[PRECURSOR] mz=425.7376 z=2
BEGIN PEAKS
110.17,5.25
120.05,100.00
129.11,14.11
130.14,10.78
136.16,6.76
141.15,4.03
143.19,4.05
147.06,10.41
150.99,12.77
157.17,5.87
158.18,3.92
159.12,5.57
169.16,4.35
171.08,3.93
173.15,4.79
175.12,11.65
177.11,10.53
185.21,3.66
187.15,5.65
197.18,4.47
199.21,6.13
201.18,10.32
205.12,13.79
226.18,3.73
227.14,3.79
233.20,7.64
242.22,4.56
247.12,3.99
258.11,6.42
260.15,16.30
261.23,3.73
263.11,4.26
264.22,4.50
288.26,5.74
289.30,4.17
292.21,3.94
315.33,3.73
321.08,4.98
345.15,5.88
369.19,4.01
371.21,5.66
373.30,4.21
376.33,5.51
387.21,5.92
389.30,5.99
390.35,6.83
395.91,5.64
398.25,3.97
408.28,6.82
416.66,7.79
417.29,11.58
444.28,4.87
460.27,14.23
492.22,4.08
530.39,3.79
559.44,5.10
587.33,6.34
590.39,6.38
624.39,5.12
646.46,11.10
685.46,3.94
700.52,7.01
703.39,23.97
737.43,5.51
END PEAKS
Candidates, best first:
1) FGSVAELK - 99%
Elemental formula: C39H63N9O12
Monoisotopic mass: 849.4596 Da
Precursor mass error: +1.2 ppm
Cleavages seen: 7 of 7
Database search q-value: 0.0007
Order not shown by the fragments: none
Annotation: {"y1 +K": 147.06, "y2 +L": 260.15, "y3 +E": 389.30, "y4 +A": 460.27, "y5 +V": 559.44, "y6 +S": 646.46, "y7 +G": 703.39, "b2 +FG": 205.12, "b3 +S": 292.21, "y1-H2O": 129.11, "y2-H2O": 242.22, "y3-H2O": 371.21, "y7-H2O": 685.46, "b2-H2O": 187.15, "b5-H2O": 444.28, "a2": 177.11, "a3": 264.22}

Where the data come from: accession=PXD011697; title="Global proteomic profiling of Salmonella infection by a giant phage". Organism: Salmonella phage SPN3US. Conditions of this sample: material: cells; medium: M9CA medium with glucose. For digestion, trypsin was used. Tandem mass spectra were obtained on Orbitrap Fusion Lumos. Fragment m/z values are accurate only to about 0.5.